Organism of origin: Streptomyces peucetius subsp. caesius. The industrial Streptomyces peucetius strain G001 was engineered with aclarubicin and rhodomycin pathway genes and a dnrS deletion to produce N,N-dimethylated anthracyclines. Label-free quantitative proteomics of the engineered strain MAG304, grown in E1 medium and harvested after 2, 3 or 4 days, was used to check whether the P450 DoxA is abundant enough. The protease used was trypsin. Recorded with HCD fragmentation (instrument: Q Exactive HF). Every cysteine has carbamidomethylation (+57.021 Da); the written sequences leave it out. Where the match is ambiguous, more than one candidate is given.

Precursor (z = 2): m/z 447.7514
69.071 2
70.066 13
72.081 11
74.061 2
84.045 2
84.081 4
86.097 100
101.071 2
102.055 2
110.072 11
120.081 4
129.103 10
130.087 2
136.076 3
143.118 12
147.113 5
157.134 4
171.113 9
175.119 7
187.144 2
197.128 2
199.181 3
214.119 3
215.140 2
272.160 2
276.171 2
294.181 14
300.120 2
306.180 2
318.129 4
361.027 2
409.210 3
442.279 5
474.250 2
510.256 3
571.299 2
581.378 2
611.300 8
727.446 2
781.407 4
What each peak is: y1 at 147.113 | y2 at 294.181 | y3 at 409.210 | y4 at 510.256 | y5 at 611.300 | y7 at 781.407 | b2 at 171.113 | y1-18 at 129.103 | y1-17 at 130.087 | y2-18 at 276.171 | a2 at 143.118 | internal IT-28 at 187.144 | internal IT-18 at 197.128 | internal IT at 215.140 | internal GIT at 272.160 | internal TTD-18 at 300.120 | internal TTD at 318.129 | imm. T at 74.061 | imm. K-17 at 84.081 | imm. L/I at 86.097 | imm. F at 120.081
Likeliest peptide: LGITTDFK (prob. 0.99)
Modified residues: none
Elemental formula: C41H67N9O13
Matched intensity: 72%
Bond coverage: 7 of 7
Protein's organism: Streptomyces peucetius
Order not shown by the fragments: none